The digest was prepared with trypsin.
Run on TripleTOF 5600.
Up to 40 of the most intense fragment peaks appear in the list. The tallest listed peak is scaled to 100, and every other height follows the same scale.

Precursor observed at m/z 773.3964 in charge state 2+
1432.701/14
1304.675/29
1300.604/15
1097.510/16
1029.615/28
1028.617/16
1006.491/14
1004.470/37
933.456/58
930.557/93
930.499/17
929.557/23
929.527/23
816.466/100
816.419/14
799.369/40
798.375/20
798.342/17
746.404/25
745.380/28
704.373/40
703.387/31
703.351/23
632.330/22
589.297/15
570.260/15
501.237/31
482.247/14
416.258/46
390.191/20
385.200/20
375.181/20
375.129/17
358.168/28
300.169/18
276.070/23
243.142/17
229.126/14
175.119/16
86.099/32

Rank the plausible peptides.
1. LEDC(cam)VLLATDVAAR (0.99)

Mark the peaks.
y8 816.47, y4 416.26, L/I immonium 86.10, y7 703.39, y9 929.53, y6 632.33, y3-NH3 300.17, y1 175.12, y10 1028.62, y13 1432.70, y2-NH3 229.13

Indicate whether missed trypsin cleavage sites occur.
No missed sites.

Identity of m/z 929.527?
You are looking at y9 at m/z 929.527, which corresponds to the last 9 residues (LLATDVAAR), charge 1+.

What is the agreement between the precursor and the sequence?
Expected m/z 773.4007; deviation -5.6 ppm.